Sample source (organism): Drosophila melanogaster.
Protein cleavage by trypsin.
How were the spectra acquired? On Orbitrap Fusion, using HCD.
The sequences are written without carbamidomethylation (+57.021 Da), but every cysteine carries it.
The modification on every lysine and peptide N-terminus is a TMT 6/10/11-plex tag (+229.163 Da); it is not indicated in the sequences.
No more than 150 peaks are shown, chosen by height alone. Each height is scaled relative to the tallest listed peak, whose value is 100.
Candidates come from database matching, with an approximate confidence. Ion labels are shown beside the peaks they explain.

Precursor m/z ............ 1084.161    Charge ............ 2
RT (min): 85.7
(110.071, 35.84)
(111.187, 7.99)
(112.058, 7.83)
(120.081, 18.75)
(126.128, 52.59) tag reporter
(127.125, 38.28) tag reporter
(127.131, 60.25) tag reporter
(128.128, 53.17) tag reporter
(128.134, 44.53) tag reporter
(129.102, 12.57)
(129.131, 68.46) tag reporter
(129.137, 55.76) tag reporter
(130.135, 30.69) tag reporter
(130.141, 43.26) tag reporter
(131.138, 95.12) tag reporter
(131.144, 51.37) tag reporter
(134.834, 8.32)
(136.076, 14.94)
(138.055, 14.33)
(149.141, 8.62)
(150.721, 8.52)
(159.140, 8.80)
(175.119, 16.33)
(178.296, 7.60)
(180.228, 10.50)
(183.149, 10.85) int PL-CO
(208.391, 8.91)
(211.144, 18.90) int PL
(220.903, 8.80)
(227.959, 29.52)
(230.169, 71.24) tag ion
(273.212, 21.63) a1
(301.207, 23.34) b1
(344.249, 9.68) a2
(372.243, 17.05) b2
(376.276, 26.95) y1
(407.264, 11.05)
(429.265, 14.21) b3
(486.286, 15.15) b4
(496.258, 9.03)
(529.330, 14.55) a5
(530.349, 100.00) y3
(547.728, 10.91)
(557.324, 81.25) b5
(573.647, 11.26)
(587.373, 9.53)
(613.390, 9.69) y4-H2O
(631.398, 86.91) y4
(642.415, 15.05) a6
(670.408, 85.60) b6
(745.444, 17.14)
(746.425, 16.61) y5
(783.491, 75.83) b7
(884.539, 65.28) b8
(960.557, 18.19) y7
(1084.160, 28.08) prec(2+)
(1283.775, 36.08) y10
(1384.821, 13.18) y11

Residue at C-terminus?
Lysine, written K.

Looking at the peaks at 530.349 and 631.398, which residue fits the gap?
Here the gap is 101.049, a match for threonine (T) with its residue mass of 101.048.

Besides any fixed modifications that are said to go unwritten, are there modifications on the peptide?
None to report.

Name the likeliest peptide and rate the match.
AAGGAILTPLITLDTPGK
Conf.: 0.99

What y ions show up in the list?
y1, y3, y4, y5, y7, y10 and y11.